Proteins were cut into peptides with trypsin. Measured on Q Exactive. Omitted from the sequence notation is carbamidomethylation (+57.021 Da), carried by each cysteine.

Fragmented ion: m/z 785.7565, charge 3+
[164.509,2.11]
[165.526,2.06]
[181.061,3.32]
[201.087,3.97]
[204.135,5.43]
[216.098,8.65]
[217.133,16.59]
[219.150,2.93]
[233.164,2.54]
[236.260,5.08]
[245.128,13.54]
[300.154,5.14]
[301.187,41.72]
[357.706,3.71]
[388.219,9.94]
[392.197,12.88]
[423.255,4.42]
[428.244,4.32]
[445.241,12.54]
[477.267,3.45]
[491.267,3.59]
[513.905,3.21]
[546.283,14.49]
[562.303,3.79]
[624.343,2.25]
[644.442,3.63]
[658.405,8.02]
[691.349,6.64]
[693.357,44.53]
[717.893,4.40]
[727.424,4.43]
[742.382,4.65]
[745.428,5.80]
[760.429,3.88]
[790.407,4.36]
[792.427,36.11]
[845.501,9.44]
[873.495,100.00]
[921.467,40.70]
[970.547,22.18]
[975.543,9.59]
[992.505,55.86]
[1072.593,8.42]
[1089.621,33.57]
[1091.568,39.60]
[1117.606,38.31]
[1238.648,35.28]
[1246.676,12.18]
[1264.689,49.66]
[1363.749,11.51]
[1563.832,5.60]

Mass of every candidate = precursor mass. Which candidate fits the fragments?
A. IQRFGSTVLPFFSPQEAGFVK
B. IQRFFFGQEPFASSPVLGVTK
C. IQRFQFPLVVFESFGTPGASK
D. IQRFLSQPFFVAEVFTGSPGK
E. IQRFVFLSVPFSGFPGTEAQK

Choice D (IQRFLSQPFFVAEVFTGSPGK). Matched b and y ions: 3 for A, 0 for B, 0 for C, 20 for D and 0 for E.

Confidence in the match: 0.99
Ions assigned: 873.495 [b_7]; 992.505 [y_10]; 1264.689 [b_10]; 693.357 [y_7]; 301.187 [y_3]; 921.467 [y_9]; 1091.568 [y_11]; 1117.606 [b_9]; 792.427 [y_8]; 1238.648 [y_12]; 1089.621 [a_9]; 970.547 [b_8]; 217.133 [internal-PF-CO]; 546.283 [y_6]; 245.128 [internal-PF]; 392.197 [internal-PFF]; 445.241 [y_5]; 1246.676 [b_10-H2O]; 1363.749 [b_11]; 388.219 [y_4]; 845.501 [a_7]; 216.098 [internal-SQ]; 658.405 [b_5]; 691.349 [internal-PFFVAE]; 745.428 [b_6]; 1563.832 [b_13]; 204.135 [y_2]; 300.154 [internal-VAE]; 727.424 [b_6-H2O]; 717.893 [b_12(2+)]; 428.244 [b_7-H2O(2+)]; 201.087 [internal-AE]; 562.303 [internal-PFFVA]; 491.267 [internal-PFFV]; 477.267 [b_8-NH3(2+)]